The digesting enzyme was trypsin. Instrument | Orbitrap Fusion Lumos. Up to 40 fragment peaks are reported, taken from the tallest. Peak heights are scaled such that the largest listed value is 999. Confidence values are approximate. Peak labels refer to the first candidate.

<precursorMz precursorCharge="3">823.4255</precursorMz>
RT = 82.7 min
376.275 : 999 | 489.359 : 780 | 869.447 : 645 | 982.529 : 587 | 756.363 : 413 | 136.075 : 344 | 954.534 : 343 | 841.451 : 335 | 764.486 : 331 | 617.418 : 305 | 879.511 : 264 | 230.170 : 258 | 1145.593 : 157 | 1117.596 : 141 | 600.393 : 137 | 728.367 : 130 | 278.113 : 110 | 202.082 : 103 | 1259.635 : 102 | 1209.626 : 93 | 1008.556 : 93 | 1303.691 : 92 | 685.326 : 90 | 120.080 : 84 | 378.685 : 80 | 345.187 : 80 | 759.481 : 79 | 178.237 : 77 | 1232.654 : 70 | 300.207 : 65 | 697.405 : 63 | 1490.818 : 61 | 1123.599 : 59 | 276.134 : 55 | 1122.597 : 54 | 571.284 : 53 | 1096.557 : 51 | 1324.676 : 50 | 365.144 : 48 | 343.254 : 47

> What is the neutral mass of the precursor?
Taking the proton mass 1.00728 off the m/z and then multiplying by 3 gives 2467.255 Da.

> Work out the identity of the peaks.
y1 = 376.28 | y2 = 489.36 | y3 = 617.42 | y4 = 764.49 | y5 = 879.51 | y6 = 1008.56 | y7 = 1122.60 | y8 = 1209.63 | b3 = 345.19 | b5 = 571.28 | b6 = 685.33 | b7 = 756.36 | b7++ = 378.69 | b8 = 869.45 | b9 = 982.53 | b10 = 1145.59 | b11 = 1259.64 | y3-NH3 = 600.39 | a7 = 728.37 | a8 = 841.45 | a9 = 954.53 | a10 = 1117.60 | int(NS) = 202.08 | int(FQ) = 276.13 | int(YN) = 278.11 | int(YNS) = 365.14 | imm(F) = 120.08 | imm(Y) = 136.08 | intact tag = 230.17 | y7 iso1 = 1123.60

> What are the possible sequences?
1. TSRPENAIIYNSNEDFQIK(tmt) [high]

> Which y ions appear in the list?
y1, y2, y3, y4, y5, y6, y7 and y8.

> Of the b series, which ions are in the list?
b3, b5, b6, b7, b8, b9, b10 and b11.